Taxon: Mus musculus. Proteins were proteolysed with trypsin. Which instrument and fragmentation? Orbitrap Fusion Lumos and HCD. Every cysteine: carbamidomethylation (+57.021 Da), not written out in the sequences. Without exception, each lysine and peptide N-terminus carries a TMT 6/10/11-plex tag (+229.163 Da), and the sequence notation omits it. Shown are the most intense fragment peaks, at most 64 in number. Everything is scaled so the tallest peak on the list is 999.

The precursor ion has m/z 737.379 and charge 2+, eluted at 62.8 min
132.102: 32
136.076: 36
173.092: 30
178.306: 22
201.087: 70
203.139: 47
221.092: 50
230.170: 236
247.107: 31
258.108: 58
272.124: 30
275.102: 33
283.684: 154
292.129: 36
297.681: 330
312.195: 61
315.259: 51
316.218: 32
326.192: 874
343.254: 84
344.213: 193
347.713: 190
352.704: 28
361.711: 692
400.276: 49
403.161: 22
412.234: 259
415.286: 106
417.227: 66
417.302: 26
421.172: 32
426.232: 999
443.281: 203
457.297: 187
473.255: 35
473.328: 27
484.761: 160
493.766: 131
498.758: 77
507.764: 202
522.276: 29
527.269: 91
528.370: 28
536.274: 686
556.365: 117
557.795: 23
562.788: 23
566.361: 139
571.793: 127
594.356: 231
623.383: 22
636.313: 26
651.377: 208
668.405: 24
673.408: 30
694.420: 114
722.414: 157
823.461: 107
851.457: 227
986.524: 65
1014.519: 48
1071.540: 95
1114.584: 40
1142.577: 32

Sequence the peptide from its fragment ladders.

The 2+ precursor ion, m/z 737.379, has neutral mass 1472.743 Da.

Reading from the N-terminal end, the b series starts at a proton (1.007):
b1 343.254: +342.247 = L/I with the terminal +229.16
b2 400.276: +57.022 = G
b3 457.297: +57.021 = G
b4 594.356: +137.059 = H
b5 651.377: +57.021 = G
b6 722.414: +71.037 = A
b7 851.457: +129.043 = E
b8 1014.519: +163.062 = Y
b9 1071.540: +57.021 = G
b10 1142.577: +71.037 = A
The whole peptide (MH+ - H2O) lies 313.16 above the last b ion, matching an unassigned stretch

What the steps support is LGGHGAEYGA(313.16 Da); they leave the rest open. L = Leu or Ile.

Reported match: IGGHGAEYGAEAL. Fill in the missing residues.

- EAL: calculated 313.164, observed 313.16
The peptide's calculated mass is 1472.746 Da.

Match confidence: 99%
Ion assignments:
426.232	b(7)^2+
361.711	b(6)^2+
536.274	b(9)^2+
230.170	intact tag
594.356	b(4)
851.457	b(7)
651.377	b(5)
507.764	b(8)^2+
457.297	b(3)
722.414	b(6)
566.361	a(4)
571.793	b(10)^2+
694.420	a(6)
823.461	a(7)
1071.540	b(9)
527.269	b(9)-H2O^2+
343.254	b(1)
498.758	b(8)-H2O^2+
201.087	int(AE)
417.227	b(7)-H2O^2+
986.524	a(8)
258.108	int(GAE)
315.259	a(1)
221.092	int(YG)
400.276	b(2)
1014.519	b(8)
203.139	y(2)
1114.584	a(10)
292.129	int(YGA)
136.076	immonium Y
421.172	int(GAEY)
1142.577	b(10)
132.102	y(1)
272.124	int(AEA)
173.092	int(AE-CO)
352.704	b(6)-H2O^2+
636.313	b(11)^2+
562.788	b(10)-H2O^2+
623.383	a(5)